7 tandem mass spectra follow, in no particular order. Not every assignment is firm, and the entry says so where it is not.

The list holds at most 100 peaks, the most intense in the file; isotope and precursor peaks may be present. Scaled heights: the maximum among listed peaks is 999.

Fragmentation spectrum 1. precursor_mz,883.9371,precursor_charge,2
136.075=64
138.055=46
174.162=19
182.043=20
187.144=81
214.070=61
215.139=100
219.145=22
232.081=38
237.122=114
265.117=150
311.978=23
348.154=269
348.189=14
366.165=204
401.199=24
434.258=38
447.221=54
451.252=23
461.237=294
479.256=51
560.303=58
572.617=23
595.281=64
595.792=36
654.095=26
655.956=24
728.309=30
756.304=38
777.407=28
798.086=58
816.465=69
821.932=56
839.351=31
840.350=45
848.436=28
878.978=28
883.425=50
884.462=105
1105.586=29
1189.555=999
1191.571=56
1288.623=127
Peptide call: TYTIVPEDEE(cam)VTVSK
Confidence in the match: 0.20
Other candidates: TYTIVPEDE(cam)EVTVSK (prob. 0.20)
The doubt is over which residue is modified.
Peak labels (first sequence):
136.075: imm Y
187.144: internal TI-CO
215.139: internal TI
237.122: a2
265.117: b2
348.154: b3-H2O
366.165: b3
434.258: y4
461.237: b4-H2O
560.303: b5-H2O
595.281: y10^2
756.304: internal PEDEE(cam)V
848.436: y7
1189.555: y10
1288.623: y11

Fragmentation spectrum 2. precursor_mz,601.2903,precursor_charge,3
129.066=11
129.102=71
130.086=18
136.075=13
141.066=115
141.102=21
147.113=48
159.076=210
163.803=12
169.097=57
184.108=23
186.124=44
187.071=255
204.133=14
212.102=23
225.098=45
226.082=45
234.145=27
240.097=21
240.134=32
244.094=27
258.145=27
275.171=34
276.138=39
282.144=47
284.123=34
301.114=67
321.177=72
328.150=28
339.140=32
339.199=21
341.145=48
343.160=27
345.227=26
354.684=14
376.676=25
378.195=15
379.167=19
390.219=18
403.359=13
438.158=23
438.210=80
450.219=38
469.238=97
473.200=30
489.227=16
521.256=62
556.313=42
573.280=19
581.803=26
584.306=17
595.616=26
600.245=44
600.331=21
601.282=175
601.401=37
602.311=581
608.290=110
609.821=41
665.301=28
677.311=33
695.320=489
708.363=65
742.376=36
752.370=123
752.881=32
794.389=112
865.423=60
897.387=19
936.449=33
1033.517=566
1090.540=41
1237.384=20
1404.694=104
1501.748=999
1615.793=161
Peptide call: GENPGEK(cam)PAAVSSAESSK
Confidence in the match: 0.55
Other candidates: GENPGE(cam)KPAAVSSAESSK (prob. 0.15)
The doubt is over which residue is modified.
Peak labels (first sequence):
129.102: y1-H2O
130.086: y1-NH3
141.102: internal PA-CO
147.113: y1
159.076: a2
169.097: internal PA
184.108: internal NP-CO
187.071: b2
212.102: internal NP
226.082: internal EN-H2O
234.145: y2
240.134: internal PAA
244.094: internal EN
258.145: internal AVS
284.123: internal PGE
301.114: b3
321.177: y3
341.145: internal ENP
438.158: b5-NH3
450.219: y4
469.238: internal PGEK(cam)
521.256: y5
595.616: prec-NH3^3
608.290: y6
609.821: y12^2
677.311: y7-H2O
695.320: y7
742.376: y15-H2O^2
794.389: y8
865.423: y9
1033.517: y11
1404.694: y14
1501.748: y15
1615.793: y16

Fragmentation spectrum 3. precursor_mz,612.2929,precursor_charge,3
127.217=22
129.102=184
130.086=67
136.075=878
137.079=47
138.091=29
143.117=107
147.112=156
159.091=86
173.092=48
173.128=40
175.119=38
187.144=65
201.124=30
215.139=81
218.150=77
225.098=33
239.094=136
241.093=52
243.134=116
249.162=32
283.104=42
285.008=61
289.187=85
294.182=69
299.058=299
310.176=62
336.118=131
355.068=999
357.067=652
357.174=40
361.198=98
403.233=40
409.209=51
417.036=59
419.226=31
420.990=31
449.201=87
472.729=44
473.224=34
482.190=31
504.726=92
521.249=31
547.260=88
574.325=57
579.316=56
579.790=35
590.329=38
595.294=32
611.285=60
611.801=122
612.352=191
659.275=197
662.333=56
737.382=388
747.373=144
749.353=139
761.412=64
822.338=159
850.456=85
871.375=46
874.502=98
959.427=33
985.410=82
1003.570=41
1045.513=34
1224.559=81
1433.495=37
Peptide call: HSFTADYYLYD(cam)IAAK
Confidence in the match: 0.75
Peak labels:
129.102: y1-H2O
130.086: y1-NH3
136.075: imm Y
137.079: imm Y+i
147.112: y1
201.124: y2-NH3
218.150: y2
225.098: b2
289.187: y3
357.174: internal D(cam)IA
449.201: internal LYD(cam)
473.224: b4
574.325: y5
579.790: y9-H2O^2
659.275: b6
737.382: y6
822.338: b7
850.456: y7
985.410: b8

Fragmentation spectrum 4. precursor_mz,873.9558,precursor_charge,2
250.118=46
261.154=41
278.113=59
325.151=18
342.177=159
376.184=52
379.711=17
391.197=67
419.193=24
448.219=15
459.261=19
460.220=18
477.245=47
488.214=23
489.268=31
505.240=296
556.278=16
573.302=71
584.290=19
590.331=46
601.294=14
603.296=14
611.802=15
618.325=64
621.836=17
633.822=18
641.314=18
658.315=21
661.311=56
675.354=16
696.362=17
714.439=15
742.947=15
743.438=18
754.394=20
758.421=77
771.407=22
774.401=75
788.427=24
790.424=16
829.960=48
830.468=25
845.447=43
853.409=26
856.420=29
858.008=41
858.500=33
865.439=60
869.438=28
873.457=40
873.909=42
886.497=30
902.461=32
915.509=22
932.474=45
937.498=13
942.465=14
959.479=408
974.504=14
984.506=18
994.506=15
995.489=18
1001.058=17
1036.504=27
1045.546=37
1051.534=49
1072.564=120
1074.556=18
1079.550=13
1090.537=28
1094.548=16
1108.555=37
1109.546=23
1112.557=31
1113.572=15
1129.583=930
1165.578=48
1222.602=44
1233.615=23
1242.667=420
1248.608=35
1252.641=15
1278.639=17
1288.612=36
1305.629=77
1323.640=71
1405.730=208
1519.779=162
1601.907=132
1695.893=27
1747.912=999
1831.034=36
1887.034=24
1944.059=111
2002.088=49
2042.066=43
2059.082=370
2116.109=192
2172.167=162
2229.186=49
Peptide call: NLNYIGLGQLD(cam)LDNK
Confidence in the match: 0.90
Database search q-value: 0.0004
Residues whose order the peaks leave open: N1-L2, N14-K15
Peak labels:
250.118: internal NY-CO
261.154: y2
278.113: internal NY
325.151: b3-NH3
342.177: b3
376.184: y3
391.197: internal LNY
448.219: internal NYIG
477.245: a4
488.214: b4-NH3
489.268: y4
505.240: b4
590.331: a5
601.294: b5-NH3
618.325: b5
621.836: y11^2
658.315: b6-NH3
661.311: y5
675.354: b6
771.407: b7-NH3
774.401: y6
788.427: b7
845.447: b8
865.439: prec-NH3^2
902.461: y7
942.465: y8-NH3
959.479: y8
1072.564: y9
1112.557: y10-NH3
1129.583: y10
1242.667: y11
1405.730: y12
1519.779: y13

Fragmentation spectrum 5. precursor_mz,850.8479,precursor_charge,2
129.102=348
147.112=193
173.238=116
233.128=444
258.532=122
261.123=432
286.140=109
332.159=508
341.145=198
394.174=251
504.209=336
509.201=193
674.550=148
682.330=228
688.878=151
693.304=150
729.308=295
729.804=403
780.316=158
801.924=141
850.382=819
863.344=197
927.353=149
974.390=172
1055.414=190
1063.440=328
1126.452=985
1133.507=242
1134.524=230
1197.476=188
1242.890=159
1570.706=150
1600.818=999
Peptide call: (fo)-NTPYAAQM(ox)AAEDC(cam)SK
Confidence in the match: 0.85
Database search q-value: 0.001
From protein: Small ribosomal subunit protein uS11 (rpsK, A5FN17)
Protein positions: 56-70
Residues whose order the peaks leave open: N1-T2, C13-S14
Peak labels:
129.102: y1-H2O
147.112: y1
233.128: internal PY-CO
261.123: internal PY
332.159: internal PYA
341.145: b3
394.174: y3
504.209: b4
509.201: y4
729.308: y13^2
729.804: y13^2+i
780.316: y7
927.353: y8
974.390: b9-H2O
1055.414: y9
1063.440: b10
1126.452: y10
1197.476: y11

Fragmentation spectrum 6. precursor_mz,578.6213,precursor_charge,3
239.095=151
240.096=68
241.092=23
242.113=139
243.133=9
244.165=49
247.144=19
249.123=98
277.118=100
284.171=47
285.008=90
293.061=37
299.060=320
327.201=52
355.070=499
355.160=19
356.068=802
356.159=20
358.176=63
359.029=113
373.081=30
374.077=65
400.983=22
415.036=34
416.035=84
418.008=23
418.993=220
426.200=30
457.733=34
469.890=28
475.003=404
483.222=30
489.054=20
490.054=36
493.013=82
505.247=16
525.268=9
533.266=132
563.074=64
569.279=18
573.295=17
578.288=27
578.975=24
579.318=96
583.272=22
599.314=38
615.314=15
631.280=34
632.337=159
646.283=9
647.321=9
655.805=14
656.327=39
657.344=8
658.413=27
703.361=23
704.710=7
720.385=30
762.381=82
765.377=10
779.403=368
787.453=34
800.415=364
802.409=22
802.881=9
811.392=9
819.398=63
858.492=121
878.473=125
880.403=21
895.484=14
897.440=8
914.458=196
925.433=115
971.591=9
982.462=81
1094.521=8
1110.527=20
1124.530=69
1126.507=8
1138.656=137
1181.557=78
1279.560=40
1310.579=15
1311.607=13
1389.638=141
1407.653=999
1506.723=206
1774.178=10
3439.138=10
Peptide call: LNVPEAQYYTD(cam)VHK
Confidence in the match: 0.60
Peak labels:
284.171: y2
327.201: b3
426.200: internal PEAQ
469.890: y11^3
483.222: y7-NH3^2
655.805: y10^2
819.398: y6
897.440: b8-H2O
982.462: y7
1110.527: y8
1181.557: y9
1389.638: y11-H2O
1407.653: y11
1506.723: y12

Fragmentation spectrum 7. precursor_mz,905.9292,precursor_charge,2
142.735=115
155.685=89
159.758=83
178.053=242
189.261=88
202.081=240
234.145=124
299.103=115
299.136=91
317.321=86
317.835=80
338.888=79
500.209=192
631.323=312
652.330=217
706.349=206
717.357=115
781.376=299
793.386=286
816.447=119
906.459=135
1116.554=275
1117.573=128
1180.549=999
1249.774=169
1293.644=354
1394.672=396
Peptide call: SNNTTID(cam)QVESM(ox)ALSK
Confidence in the match: 0.35
Peak labels:
202.081: b2
234.145: y2
299.103: b3-NH3
500.209: b5-H2O
652.330: y6
781.376: y7
816.447: y8-CH4SO
1116.554: y10-CH4SO
1180.549: y10
1293.644: y11
1394.672: y12

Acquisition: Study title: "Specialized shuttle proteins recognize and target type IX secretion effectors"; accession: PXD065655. Sampled organism(s): Flavobacterium johnsoniae. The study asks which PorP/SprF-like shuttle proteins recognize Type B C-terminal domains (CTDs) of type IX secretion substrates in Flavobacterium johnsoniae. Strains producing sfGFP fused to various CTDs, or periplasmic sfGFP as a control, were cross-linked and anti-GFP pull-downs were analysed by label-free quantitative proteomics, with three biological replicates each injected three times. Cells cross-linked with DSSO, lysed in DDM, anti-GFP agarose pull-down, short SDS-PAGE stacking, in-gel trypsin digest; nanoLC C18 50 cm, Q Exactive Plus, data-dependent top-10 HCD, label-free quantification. Peptides were generated by digestion with trypsin. Spectrometer: Q Exactive Plus. Processing: isotope clusters collapsed and converted to charge 1; other peaks left as measured.